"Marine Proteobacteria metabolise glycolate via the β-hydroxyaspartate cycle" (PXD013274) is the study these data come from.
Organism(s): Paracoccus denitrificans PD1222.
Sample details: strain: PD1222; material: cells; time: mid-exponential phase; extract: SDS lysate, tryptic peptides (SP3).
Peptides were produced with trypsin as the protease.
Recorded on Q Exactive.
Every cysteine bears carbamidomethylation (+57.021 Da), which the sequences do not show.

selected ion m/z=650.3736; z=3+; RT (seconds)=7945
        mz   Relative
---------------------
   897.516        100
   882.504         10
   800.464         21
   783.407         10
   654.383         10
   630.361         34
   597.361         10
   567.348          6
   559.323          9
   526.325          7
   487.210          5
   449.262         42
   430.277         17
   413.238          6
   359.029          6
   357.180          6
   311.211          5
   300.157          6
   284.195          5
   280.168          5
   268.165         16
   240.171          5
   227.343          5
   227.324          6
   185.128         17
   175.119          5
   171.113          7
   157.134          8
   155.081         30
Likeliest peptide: LAVEIAGLDAVPGIAEALAR [very high]
Modified residues: none
Formula: C87H149N23O27
Calculated mass: 1948.0993 Da
Matched intensity: 89%
Cleavages seen: 13 of 19
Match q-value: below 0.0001
Identified fragments:
155.081	internal-PG
157.134	a2
171.113	internal-AV
175.119	y1
185.128	b2
268.165	internal-AVP
280.168	y5++
284.195	b3
300.157	internal-AVE
357.180	internal-AGLD
413.238	b4
430.277	y4
449.262	y9++
526.325	b5
559.323	y5
597.361	b6
630.361	y6
654.383	b7
800.464	y8
882.504	b9
897.516	y9